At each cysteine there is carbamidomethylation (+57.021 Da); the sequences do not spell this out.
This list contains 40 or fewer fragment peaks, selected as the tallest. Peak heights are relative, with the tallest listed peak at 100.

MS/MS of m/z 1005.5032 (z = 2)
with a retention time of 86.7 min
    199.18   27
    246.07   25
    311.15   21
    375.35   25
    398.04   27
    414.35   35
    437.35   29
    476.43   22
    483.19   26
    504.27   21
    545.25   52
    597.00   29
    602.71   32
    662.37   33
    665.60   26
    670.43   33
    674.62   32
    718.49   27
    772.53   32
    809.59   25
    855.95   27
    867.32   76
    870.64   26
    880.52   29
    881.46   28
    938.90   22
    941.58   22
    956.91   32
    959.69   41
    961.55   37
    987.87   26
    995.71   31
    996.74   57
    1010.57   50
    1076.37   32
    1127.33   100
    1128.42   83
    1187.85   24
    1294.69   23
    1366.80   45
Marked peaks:
199.18 → b2
375.35 → y3
414.35 → b4
504.27 → y4
545.25 → b5
662.37 → y6
809.59 → y7
996.74 → precursor-18^2+
1010.57 → y9
1366.80 → y12
Putative peptide: VVNTMVDQLNSFASEVTR
Confidence in the match: 99%
Modifications: none | Elemental formula: C85H140N24O30S | Monoisotopic mass: 2008.9888 Da | Precursor error: +1.5 ppm | Bonds covered: 9 of 17 | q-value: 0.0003 | Neutral mass: 2008.992 Da

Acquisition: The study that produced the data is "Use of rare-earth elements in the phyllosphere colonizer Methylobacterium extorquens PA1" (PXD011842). Sampled organism(s): Methylorubrum extorquens PA1. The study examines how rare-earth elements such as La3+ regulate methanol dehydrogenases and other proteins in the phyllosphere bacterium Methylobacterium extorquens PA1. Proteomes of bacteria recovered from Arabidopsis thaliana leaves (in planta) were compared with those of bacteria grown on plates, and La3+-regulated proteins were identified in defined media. Recorded for this sample: strain: PA1; material: bacterial cells. Digestion enzyme: trypsin. The measurements used Orbitrap Fusion as the mass spectrometer and HCD for fragmentation. Expect fragment mass errors of up to 0.5 m/z.